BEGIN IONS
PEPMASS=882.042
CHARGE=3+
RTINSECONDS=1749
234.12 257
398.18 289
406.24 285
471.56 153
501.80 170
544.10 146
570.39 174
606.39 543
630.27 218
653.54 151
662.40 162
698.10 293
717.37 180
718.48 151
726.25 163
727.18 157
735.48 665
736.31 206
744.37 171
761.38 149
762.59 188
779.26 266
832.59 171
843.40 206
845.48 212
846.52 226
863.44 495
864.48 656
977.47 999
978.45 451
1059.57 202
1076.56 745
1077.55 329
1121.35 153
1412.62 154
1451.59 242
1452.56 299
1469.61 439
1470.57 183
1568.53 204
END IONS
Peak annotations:
977.47 y9
1076.56 y10
735.48 y7 or b13++
606.39 y6
863.44 y8
978.45 y9 iso1
1469.61 b13
1077.55 y10 iso1
1452.56 b13-NH3
398.18 b4-H2O
406.24 y4
234.12 y2
1451.59 b13-H2O
846.52 y8-NH3
845.48 y8-H2O
1568.53 b14
1059.57 y10-NH3
1470.57 b13 iso1
717.37 y7-H2O
570.39 b9++
726.25 b6 or b13-H2O++
1412.62 b12
1121.35 b9-H2O
Suggested sequence: EGNDFYHEM[Oxidation]SDAGVVNQESLGDSK
Probability correct: 0.90
Chemical formula: C109H162N30O45S; Monoisotopic mass: 2643.1031 Da

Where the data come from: Conditions of this sample: organism: enrichment culture (Acetobacterium wieringae and Comamonas sp.); material: cells; medium: H2/bicarbonate minimal medium; treatment: no isoprene; time: 10 days. The digesting enzyme was trypsin. These are HCD spectra acquired on Orbitrap Fusion Lumos. MS2 resolution: low (0.5 m/z tolerance).